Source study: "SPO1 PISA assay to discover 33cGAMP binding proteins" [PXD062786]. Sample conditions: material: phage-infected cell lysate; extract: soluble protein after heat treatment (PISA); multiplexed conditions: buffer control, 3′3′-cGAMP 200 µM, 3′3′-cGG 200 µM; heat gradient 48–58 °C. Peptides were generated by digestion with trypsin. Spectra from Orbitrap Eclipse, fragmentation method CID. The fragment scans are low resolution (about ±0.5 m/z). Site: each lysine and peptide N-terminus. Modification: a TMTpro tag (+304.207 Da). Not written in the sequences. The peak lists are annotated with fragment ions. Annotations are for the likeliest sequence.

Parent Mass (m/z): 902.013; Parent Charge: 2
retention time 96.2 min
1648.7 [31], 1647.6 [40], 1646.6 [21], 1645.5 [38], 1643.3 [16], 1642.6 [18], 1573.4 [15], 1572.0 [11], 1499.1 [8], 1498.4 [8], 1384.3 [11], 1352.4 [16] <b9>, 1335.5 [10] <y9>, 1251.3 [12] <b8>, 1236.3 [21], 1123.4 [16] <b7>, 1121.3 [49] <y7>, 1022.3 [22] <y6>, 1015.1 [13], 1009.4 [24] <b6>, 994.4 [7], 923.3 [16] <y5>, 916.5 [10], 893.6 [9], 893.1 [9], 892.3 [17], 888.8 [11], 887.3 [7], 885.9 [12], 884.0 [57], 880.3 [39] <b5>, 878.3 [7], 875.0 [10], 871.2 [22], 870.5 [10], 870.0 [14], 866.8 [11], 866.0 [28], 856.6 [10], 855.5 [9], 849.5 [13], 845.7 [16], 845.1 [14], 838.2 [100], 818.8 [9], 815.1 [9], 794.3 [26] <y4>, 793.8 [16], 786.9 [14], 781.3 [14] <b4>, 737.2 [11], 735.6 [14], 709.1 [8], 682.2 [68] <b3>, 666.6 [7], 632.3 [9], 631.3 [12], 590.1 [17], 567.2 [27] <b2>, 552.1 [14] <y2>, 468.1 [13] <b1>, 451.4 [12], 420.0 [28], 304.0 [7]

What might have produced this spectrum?
YVDVVENQTK
How sure: 99%
Lower-ranked matches: none

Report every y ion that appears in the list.
y2, y4, y5, y6, y7 and y9.

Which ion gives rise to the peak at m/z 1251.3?
For m/z 1251.3, the assignment is b8: the first 8 residues (YVDVVENQ), charge 1+.

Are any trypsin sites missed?
Missed cleavages: none.